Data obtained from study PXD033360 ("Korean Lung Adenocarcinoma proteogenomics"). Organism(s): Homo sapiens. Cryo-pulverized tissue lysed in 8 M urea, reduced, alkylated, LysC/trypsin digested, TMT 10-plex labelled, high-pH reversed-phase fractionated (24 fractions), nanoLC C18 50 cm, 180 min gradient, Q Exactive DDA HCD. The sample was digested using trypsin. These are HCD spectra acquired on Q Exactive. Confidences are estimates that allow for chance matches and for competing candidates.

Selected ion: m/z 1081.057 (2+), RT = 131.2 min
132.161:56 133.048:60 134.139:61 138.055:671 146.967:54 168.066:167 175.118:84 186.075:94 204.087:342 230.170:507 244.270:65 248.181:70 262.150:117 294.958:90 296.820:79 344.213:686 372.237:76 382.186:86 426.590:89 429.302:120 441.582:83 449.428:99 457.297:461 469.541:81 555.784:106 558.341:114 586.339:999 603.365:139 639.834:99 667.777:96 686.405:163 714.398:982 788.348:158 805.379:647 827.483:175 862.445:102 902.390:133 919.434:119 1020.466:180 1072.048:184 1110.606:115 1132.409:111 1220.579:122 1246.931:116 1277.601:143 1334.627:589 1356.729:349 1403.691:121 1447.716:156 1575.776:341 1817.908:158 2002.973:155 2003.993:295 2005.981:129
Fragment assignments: 175.118: y1; 230.170: whole tag; 262.150: y2; 344.213: b1; 429.302: a2; 457.297: b2; 558.341: a3; 586.339: b3; 686.405: a4; 714.398: b4; 788.348: y9-NH3; 805.379: y9; 827.483: b5; 902.390: y10-NH3; 1020.466: y11; 1072.048: prec-H2O++; 1220.579: y13; 1277.601: y14; 1334.627: y15; 1356.729: b11; 1447.716: y16; 1575.776: y17; 1817.908: y19
Ranking:
1. [TMT6plex]-NLEQLGGTVTNPGGSGTSSR, probability 99%
Mods: a TMT 6/10/11-plex tag on the N-terminus | Backbone bonds with an ion: 11 of 19 | Source protein: Syntaxin-binding protein 2 (STXBP2, Q15833) | Position in protein: 440-459 | Species: Homo sapiens | Residues whose order the peaks leave open: T8-V9, T10-N11, P12-S18